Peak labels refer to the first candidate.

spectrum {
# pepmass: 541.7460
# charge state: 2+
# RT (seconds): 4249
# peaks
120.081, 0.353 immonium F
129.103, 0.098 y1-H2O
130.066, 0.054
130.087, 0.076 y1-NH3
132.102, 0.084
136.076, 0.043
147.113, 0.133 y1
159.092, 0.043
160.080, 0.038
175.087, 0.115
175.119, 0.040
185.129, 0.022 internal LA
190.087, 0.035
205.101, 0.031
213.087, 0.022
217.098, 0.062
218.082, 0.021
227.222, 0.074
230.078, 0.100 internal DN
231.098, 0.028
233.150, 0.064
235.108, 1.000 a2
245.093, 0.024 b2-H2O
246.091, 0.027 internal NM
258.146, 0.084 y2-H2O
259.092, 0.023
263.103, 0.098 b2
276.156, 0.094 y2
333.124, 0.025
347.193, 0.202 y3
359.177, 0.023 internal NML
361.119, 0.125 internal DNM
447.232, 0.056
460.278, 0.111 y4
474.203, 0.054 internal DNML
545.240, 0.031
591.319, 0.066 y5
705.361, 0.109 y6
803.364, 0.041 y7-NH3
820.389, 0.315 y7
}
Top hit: DFDNMLAEK
Estimated probability: 0.99
Modified residues: none | Calculated monoisotopic mass: 1081.4750 Da | Bond coverage: 7 of 8 | Protein match: Large ribosomal subunit protein uL16 (rpl10, Q7ZV96) | Organism: Danio rerio | Measured neutral mass: 1081.477 Da | Termini: one end was not made by the enzyme

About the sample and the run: Sample species: Danio rerio. Protease for the digest: trypsin. Fragmentation by HCD.